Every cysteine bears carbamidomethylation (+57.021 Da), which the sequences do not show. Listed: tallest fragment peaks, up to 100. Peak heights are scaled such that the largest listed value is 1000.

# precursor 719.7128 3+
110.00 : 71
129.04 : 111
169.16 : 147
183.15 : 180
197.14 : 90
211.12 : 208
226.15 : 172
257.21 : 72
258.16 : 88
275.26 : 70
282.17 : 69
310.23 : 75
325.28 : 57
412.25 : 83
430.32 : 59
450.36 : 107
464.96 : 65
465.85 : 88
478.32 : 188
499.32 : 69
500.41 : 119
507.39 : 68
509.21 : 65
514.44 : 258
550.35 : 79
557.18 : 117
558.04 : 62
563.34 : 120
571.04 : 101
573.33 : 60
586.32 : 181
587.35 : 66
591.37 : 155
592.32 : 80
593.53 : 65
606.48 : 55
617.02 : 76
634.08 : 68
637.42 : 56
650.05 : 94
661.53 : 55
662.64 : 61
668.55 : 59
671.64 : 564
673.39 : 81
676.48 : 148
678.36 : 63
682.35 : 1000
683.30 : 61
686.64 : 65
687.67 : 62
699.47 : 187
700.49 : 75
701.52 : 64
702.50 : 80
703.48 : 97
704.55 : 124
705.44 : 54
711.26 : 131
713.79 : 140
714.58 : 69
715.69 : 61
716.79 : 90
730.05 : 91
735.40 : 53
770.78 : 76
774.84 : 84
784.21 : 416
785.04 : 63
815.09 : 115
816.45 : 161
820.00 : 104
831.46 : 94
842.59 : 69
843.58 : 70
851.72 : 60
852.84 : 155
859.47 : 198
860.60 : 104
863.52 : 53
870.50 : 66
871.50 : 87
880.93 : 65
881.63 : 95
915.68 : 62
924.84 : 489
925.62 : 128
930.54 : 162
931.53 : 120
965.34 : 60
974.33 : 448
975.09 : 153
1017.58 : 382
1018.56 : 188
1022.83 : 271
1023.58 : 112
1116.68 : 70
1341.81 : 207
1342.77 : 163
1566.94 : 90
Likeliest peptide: LPVSGHPKPGAVSACLSSHQK, probability 99%
Mods: only the fixed ones
Molecular formula: C93H153N29O28S
Mass error: +0.2 ppm
Intensity explained: 60%
Bonds covered: 17 of 20
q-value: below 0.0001
Protein's organism: Toxoplasma gondii
Measured neutral mass: 2156.117 Da
Order not shown by the fragments: P9-A11, Q20-K21
Fragment assignments: imm(H) 110.00, a_2 183.15, b_2 211.12, y_2-H2O 257.21, y_2-NH3 258.16, y_2 275.26, b_3 310.23, y_3 412.25, y_7++ 430.32, y_8++ 465.85, y_4 499.32, b_12++ 571.04, b_6-H2O 573.33, y_5 586.32, y_5 isotope 587.35, b_6 591.37, b_6 isotope 592.32, b_14++ or y_19+++ 650.05, y_13++ 671.64, y_20+++ 682.35, y_6 699.47, y_6 isotope 700.49, p-H2O+++ 713.79, b_15++ 730.05, y_14++ 735.40, y_15++ 784.21, b_8 816.45, y_16-H2O++ 843.58, y_16++ 852.84, y_7 859.47, y_7 isotope 860.60, y_17++ 880.93, y_18++ 924.84, y_8 930.54, y_8 isotope 931.53, y_19++ 974.33, y_9 1017.58, y_9 isotope 1018.56, y_20++ 1022.83, y_10 1116.68, y_13 1341.81, y_13 isotope 1342.77, y_15 1566.94

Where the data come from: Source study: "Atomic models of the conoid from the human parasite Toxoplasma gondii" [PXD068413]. Sample species: Toxoplasma gondii. Protease used: trypsin. MS used: Orbitrap Eclipse. Fragment m/z values are accurate only to about 0.5.